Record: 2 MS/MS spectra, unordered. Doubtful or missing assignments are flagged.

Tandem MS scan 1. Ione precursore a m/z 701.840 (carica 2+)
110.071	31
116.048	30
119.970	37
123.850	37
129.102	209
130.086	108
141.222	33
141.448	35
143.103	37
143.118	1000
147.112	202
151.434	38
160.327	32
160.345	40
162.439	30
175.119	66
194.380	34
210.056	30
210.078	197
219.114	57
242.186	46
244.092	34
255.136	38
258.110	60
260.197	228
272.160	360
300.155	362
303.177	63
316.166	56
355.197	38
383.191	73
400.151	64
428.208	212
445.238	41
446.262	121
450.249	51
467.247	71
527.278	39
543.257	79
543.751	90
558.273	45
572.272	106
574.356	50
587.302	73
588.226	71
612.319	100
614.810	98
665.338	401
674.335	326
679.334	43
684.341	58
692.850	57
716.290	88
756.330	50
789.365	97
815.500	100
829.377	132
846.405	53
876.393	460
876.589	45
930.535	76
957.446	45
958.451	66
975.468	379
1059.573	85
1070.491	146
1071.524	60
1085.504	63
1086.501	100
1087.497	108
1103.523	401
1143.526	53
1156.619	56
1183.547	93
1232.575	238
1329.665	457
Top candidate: [+57.0215]-LEQVSDSHFQR (confidence 0.65); else LE[+57.0215]QVSDSHFQR (confidence 0.10)
Peak annotations under the best match:
143.118 a1
876.393 y7
1103.523 y9
975.468 y8
300.155 b2
272.160 a2
674.335 y5
1232.575 y10
428.208 b3
1087.497 y9-NH3 M+1
1086.501 y9-NH3
789.365 y6
543.751 y9-NH3++
543.257 y9-H2O++
587.302 y4
175.119 y1
958.451 y8-NH3
1085.504 y9-H2O
303.177 y2
258.110 internal EQ
450.249 y3
957.446 y8-H2O
527.278 b4
110.071 H immonium

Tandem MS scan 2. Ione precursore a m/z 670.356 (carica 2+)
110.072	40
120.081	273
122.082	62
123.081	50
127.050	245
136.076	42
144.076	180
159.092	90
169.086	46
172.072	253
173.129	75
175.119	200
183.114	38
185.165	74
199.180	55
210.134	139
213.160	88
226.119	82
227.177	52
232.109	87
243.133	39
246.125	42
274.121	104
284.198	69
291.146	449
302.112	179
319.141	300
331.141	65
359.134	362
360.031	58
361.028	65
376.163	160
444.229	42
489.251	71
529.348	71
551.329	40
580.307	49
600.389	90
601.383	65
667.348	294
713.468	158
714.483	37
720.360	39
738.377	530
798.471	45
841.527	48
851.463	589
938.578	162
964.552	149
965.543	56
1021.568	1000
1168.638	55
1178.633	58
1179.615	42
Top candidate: [+57.0215]-NFGLIASYLER (confidence 0.75)
Peak annotations:
1021.568 y9
851.463 y7
738.377 y6
291.146 a2
359.134 b3-NH3
319.141 b2
667.348 y5
120.081 F immonium
172.072 b1
175.119 y1
144.076 a1
302.112 b2-NH3
376.163 b3
964.552 y8
489.251 b4
284.198 internal GLI
199.180 internal LI-CO
1168.638 y10
227.177 internal LI
580.307 y4
136.076 Y immonium
243.133 internal LE

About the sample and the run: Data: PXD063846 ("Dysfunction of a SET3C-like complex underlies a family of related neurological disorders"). The sample under study is from Mus musculus. The digest was prepared with trypsin. Fragment ions were generated by HCD.